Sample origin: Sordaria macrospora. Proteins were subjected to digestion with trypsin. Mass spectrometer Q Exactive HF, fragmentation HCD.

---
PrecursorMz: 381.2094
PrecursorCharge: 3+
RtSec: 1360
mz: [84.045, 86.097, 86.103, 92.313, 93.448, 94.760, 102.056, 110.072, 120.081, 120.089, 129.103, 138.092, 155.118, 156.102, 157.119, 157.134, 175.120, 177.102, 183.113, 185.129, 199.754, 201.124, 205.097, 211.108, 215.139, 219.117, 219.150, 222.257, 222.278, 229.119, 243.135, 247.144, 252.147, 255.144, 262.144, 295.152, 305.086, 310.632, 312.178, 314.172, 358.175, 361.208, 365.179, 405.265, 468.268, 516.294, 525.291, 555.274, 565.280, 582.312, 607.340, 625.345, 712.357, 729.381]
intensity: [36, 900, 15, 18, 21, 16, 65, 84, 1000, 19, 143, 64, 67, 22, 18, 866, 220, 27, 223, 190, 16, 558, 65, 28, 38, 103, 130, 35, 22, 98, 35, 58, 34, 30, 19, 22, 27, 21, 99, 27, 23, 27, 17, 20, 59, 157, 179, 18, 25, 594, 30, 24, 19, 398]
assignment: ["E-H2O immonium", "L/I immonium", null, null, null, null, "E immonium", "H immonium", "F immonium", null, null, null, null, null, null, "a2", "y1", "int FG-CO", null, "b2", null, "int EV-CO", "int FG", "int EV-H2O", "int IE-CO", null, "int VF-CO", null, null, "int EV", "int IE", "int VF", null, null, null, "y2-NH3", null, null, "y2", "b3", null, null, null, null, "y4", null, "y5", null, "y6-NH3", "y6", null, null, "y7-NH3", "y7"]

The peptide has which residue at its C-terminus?
Arginine, symbol R.

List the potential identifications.
AIEVFGGGVHR (confidence 99%)